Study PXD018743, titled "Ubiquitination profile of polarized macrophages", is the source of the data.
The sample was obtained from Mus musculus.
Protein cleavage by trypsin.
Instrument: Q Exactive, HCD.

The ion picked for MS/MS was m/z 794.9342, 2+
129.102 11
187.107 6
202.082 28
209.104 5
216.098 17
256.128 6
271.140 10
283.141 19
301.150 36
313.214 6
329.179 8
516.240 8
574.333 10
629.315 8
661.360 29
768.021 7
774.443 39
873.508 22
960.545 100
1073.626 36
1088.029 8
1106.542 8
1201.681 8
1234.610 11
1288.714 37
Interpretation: NSVSQISVLSGGK(gg)AK
Conf.: confident
Modifications: a diglycine remnant of ubiquitin on K13
Theoretical neutral mass: 1587.8580 Da
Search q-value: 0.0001
Protein match: Actin-related protein 2/3 complex subunit 1B (Arpc1b, Q9WV32)
Position in protein: 327-341
Precursor neutral mass: 1587.854 Da
Fragment matches: 960.545 = y9; 774.443 = y7; 1288.714 = y12; 301.150 = b3; 1073.626 = y10; 661.360 = y6; 202.082 = b2; 873.508 = y8; 283.141 = b3-H2O; 216.098 = SQ internal; 129.102 = y1-H2O; 574.333 = y5; 329.179 = SQI internal; 516.240 = b5; 629.315 = b6; 1201.681 = y11; 187.107 = SV internal